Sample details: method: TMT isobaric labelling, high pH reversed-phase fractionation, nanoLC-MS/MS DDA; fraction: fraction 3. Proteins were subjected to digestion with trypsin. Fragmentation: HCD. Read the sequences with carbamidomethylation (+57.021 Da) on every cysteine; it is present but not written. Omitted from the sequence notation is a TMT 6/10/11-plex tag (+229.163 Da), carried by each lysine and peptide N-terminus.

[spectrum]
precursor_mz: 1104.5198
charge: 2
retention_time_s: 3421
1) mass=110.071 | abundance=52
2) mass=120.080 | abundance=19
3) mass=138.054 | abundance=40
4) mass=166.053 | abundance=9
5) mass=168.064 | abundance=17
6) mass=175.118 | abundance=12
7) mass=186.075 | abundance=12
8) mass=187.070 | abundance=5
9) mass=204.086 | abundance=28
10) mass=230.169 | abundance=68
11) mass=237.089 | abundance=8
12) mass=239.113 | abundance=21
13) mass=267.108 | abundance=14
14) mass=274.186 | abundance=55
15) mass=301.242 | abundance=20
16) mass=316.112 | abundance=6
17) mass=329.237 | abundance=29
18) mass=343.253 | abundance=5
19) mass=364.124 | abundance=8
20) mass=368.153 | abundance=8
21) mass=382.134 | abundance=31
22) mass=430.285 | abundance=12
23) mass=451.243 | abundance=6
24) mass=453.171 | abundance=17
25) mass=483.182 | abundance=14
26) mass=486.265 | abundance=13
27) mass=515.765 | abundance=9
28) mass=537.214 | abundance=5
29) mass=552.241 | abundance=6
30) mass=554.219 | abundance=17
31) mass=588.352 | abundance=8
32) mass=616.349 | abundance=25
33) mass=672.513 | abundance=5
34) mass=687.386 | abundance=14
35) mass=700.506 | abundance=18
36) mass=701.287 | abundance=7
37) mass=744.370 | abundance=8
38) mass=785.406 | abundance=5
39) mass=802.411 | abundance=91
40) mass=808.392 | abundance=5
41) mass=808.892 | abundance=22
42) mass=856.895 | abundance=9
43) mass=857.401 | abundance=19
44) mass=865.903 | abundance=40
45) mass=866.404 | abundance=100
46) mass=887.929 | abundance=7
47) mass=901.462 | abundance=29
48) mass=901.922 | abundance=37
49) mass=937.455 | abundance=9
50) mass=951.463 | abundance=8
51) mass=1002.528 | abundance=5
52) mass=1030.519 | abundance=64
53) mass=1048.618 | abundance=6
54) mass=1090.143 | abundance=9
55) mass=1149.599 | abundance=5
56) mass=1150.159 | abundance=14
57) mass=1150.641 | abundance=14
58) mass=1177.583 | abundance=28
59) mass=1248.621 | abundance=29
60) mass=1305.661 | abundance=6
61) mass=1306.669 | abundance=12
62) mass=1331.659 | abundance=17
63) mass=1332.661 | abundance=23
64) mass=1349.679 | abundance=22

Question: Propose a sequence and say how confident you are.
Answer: VTGEADVEFATHEDAVAAM[Oxidation]
Chance of being right: 99%

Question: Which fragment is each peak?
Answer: H immonium = 110.071, F immonium = 120.080, y(1) = 166.053, whole tag = 230.169, y(2) = 237.089, a(1) = 301.242, int(EAD) = 316.112, b(1) = 329.237, int(HED-H2O) = 364.124, int(THE) = 368.153, int(HED) = 382.134, b(2) = 430.285, int(HEDA) = 453.171, int(THED) = 483.182, a(4) = 588.352, b(4) = 616.349, b(5) = 687.386, b(6) = 802.411, b(13)++ = 808.392, b(14)-H2O++ = 856.895, b(14)++ = 865.903, a(8) = 1002.528, b(8) = 1030.519, a(9) = 1149.599, b(9) = 1177.583, b(10) = 1248.621, b(11)-H2O = 1331.659, b(11)-H2O M+1 = 1332.661, b(11) = 1349.679

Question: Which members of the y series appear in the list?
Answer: y1 and y2.

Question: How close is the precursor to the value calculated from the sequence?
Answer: From the calculated m/z, 1104.5200, an error of -0.2 ppm follows.

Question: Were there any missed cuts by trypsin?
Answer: Zero missed sites.

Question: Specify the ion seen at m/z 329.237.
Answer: m/z 329.237, ion b(1), the first residue (V), charge 1+.